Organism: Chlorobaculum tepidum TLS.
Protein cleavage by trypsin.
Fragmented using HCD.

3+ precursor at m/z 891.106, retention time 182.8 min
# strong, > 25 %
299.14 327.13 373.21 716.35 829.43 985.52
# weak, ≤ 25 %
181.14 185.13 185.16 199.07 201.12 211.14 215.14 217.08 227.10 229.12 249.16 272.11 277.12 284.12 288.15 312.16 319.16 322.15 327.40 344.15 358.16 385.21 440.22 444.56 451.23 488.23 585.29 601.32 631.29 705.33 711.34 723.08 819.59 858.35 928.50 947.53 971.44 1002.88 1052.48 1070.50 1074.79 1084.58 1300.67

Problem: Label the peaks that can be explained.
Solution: 199.07 [internal SE-H2O], 201.12 [internal DL-CO], 215.14 [internal IT], 217.08 [internal SE], 227.10 [internal PE], 229.12 [internal DL], 299.14 [a(2)], 327.13 [b(2)], 344.15 [internal DDL], 373.21 [y(3)], 385.21 [internal EVGV], 440.22 [b(3)], 488.23 [y(4)], 601.32 [y(5)], 716.35 [y(6)], 829.43 [y(7)], 858.35 [b(7)], 928.50 [y(8)], 971.44 [b(8)], 985.52 [y(9)], 1052.48 [b(9)-H2O], 1070.50 [b(9)], 1084.58 [y(10)], 1300.67 [y(12)]

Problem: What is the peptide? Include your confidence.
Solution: YYITSDDLVVMASEVGVLDIDPEK - 0.99

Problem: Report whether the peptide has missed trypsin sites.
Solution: No site was missed.

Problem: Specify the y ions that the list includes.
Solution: y3, y4, y5, y6, y7, y8, y9, y10 and y12.